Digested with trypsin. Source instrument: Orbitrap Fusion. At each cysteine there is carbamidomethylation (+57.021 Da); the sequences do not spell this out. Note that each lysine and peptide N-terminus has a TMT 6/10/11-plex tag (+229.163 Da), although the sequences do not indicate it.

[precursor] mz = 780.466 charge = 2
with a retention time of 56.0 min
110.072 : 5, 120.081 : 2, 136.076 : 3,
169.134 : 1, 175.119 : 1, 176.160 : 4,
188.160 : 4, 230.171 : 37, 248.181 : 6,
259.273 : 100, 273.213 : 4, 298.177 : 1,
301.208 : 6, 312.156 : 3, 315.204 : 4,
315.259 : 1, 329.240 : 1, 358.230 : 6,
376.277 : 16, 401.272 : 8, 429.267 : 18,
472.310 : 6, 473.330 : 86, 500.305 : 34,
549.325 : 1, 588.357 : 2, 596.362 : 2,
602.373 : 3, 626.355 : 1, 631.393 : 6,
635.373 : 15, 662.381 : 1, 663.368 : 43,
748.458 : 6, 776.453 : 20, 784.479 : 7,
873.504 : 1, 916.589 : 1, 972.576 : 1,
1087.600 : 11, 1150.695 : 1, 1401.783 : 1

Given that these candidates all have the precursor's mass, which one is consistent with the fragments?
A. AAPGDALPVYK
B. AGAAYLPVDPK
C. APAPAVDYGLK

B, that is, AGAAYLPVDPK.

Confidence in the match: very strong
Matched peaks:
mz,ion
136.076,imm Y
230.171,intact tag
273.213,a1
301.208,b1
312.156,int(PVD)
358.230,b2
376.277,y1
401.272,a3
429.267,b3
472.310,a4
473.330,y2
500.305,b4
588.357,y3
635.373,a5
663.368,b5
748.458,a6
776.453,b6
784.479,y5
873.504,b7
972.576,b8
1087.600,b9